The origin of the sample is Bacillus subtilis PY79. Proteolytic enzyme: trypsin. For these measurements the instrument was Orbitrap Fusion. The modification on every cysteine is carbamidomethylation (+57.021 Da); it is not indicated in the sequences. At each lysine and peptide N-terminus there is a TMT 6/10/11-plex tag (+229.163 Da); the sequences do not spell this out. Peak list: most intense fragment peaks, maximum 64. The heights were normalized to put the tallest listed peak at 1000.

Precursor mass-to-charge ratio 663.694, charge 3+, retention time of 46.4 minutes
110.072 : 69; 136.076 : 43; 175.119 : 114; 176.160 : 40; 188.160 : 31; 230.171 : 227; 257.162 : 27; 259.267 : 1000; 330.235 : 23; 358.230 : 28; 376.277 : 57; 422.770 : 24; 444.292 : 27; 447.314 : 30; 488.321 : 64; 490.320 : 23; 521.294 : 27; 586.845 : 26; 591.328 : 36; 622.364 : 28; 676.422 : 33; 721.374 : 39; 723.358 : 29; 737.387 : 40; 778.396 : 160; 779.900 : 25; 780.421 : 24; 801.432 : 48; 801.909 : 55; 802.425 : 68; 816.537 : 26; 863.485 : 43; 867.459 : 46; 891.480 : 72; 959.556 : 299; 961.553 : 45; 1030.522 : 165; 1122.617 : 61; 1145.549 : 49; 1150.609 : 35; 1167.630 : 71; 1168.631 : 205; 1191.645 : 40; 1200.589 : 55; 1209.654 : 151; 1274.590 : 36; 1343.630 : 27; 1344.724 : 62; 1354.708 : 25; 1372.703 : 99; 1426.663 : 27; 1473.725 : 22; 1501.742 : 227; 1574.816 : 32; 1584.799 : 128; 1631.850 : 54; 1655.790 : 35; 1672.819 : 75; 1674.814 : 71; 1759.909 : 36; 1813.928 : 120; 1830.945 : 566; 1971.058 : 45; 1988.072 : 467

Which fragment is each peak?
b4	959.556
intact tag	230.171
y8	1030.522
b6	1209.654
b9-H2O	1584.799
y1	175.119
y4	488.321
b5	1122.617
b9(2+)	801.909
y11	1631.850
y9	1145.549
y7	867.459
Y immonium	136.076
b6-H2O	1191.645
y10	1274.590
b1	358.230
y2-NH3	257.162
a3	816.537
b7-H2O	1354.708
y6	780.421
b3(2+)	422.770
a1	330.235

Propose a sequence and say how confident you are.
QKEDYSYETIVR, probability 99%

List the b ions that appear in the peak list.
b1, b3, b4, b5, b6 and b9.

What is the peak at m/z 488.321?
m/z 488.321 is y4: the last 4 residues (TIVR), charge 1+.

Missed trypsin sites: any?
The number of missed sites is 1: after K2.

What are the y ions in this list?
y1, y4, y6, y7, y8, y9, y10 and y11.